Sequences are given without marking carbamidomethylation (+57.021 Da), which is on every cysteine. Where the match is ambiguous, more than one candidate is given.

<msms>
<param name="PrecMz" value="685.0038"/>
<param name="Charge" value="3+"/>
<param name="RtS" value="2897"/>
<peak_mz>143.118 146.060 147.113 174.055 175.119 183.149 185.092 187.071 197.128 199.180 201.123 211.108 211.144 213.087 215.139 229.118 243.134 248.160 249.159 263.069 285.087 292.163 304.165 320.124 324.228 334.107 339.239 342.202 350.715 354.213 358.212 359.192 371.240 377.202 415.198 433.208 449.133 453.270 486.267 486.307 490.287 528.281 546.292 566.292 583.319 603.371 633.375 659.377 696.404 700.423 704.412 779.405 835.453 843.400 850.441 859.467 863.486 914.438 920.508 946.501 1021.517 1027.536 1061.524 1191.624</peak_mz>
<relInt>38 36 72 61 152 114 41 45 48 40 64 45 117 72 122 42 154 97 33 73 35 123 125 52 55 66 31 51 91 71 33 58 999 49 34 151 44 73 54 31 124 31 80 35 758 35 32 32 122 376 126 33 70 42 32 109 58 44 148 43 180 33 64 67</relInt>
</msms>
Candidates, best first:
  IW[Trp->Kynurenin]ELIDAM[Oxidation]DSYIPDPVR [0.90]
Modified residues: oxidation to kynurenine on W2 and oxidation on M8
Formula: C92H141N21O30S
Calculated mass: 2051.9874 Da
Matched intensity: 64%
Cleavages seen: 12 of 16
Protein match: Elongation factor Tu (tuf, B5Y989)
Residues: 199-215
Organism: Coprothermobacter proteolyticus
Annotated peaks: {"y1": 175.119, "internal IP-CO": 183.149, "internal PD-CO": 185.092, "internal DA": 187.071, "internal PV": 197.128, "internal ID-CO": 201.123, "internal IP": 211.144, "internal PD": 213.087, "internal EL-CO": 215.139, "internal ID": 229.118, "internal EL": 243.134, "internal M[Oxidation]D": 263.069, "y5^2": 292.163, "b2": 304.165, "internal W[Trp->Kynurenin]E": 320.124, "internal DAM[Oxidation]": 334.107, "internal LID": 342.202, "y3-NH3": 354.213, "y3": 371.240, "b3-H2O": 415.198, "b3": 433.208, "internal DAM[Oxidation]D": 449.133, "y4": 486.267, "b4-H2O": 528.281, "b4": 546.292, "y5-NH3": 566.292, "y5": 583.319, "b5": 659.377, "y6": 696.404, "y7": 859.467, "y8": 946.501, "y9": 1061.524}

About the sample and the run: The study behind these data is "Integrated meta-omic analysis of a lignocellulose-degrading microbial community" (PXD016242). The sample: organism: SEM1b microbial consortium (Ruminiclostridium thermocellum, Coprothermobacter proteolyticus, Methanothermobacter thermautotrophicus and others); material: cells from culture; medium: spruce cellulose medium; time: 13 h. The proteins underwent trypsin digestion. Precursors were fragmented using HCD; instrument: Q Exactive.